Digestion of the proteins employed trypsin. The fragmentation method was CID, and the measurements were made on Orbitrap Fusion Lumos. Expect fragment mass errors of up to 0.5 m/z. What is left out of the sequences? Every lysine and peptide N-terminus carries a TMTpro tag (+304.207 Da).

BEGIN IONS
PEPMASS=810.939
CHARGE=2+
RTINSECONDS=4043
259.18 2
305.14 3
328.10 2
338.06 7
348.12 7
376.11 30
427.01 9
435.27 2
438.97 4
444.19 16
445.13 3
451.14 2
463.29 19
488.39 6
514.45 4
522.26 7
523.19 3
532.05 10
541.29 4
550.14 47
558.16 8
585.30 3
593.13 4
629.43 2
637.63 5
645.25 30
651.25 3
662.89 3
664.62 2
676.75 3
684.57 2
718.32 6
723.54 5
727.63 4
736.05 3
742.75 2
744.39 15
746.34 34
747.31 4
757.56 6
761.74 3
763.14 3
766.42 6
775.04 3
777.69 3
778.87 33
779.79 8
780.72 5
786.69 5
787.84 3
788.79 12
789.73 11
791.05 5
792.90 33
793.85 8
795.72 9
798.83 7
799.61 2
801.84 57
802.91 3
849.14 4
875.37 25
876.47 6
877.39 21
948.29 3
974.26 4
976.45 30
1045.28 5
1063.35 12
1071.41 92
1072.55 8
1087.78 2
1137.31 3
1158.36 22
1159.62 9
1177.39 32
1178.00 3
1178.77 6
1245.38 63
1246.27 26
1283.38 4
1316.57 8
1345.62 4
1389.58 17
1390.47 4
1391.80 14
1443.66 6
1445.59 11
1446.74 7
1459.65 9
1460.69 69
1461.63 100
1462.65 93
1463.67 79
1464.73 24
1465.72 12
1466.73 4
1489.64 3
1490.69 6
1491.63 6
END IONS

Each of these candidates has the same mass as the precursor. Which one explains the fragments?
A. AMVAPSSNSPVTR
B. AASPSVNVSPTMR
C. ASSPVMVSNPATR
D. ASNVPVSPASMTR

ASSPVMVSNPATR, option C.

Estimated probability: 99%
Peak identities: 348.12 (a1) | 376.11 (b1) | 427.01 (y4-NH3) | 435.27 (a2) | 444.19 (y4) | 463.29 (b2) | 522.26 (a3) | 532.05 (b3-H2O) | 550.14 (b3) | 558.16 (y5) | 645.25 (y6) | 718.32 (a5) | 744.39 (y7) | 746.34 (b5) | 747.31 (b5 13C) | 801.84 (parent-H2O²⁺) | 875.37 (y8) | 876.47 (y8 13C) | 877.39 (b6) | 976.45 (b7) | 1063.35 (b8) | 1071.41 (y10) | 1072.55 (y10 13C) | 1158.36 (y11) | 1159.62 (b9-H2O) | 1177.39 (b9) | 1245.38 (y12) | 1246.27 (y12 13C) | 1345.62 (b11)